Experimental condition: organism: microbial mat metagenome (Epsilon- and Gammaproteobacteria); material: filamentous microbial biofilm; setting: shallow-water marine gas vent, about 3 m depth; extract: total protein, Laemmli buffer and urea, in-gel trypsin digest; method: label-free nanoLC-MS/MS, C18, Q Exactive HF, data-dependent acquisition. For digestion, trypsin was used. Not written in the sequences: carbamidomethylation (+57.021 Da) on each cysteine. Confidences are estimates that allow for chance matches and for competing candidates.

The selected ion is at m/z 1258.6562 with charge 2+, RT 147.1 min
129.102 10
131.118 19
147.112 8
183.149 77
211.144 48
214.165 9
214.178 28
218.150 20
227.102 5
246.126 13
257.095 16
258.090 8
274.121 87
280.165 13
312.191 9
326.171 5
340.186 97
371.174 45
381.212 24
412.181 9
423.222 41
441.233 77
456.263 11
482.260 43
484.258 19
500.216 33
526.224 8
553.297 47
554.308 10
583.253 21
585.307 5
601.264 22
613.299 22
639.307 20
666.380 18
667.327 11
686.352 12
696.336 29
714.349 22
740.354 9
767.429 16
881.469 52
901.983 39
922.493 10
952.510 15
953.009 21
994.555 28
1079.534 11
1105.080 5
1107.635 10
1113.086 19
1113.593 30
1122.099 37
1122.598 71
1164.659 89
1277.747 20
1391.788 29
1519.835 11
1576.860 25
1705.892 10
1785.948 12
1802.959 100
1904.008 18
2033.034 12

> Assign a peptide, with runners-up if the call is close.
ICPIETPEGQNIGLINTLATYAK
Estimated confidence: secure, 99%

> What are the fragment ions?
y_1+ 147.112; y_2+ 218.150; y_3+ 381.212; y_4+ 482.260; y_5+ 553.297; y_6+ 666.380; y_7+ 767.429; y_8+ 881.469; y_9+ 994.555; y_10+ 1107.635; y_11+ 1164.659; y_12+ 1277.747; y_13+ 1391.788; y_14+ 1519.835; y_15+ 1576.860; y_17+ 1802.959; y_17++ 901.983; y_18+ 1904.008; y_18++ 952.510; y_19+ 2033.034; y_21++ 1122.099; b_2+ 274.121; b_3+ 371.174; b_4+ 484.258; b_5+ 613.299; b_6+ 714.349; y_1-H2O+ 129.102; y_17-NH3+ 1785.948; y_21-H2O++ 1113.086; y_21-NH3++ 1113.593; b_6-H2O+ 696.336; a_2+ 246.126; a_4+ 456.263; a_5+ 585.307; a_6+ 686.352; internal PI-CO 183.149; internal PI 211.144; internal PE 227.102; internal CP 258.090; internal PIE 340.186; internal PEGQ 412.181; internal PIET 441.233; internal CPIE 500.216; internal PEGQN 526.224; internal PEGQNI 639.307; internal PIETPE 667.327; y_18++ iso1 953.009; y_21++ iso1 1122.598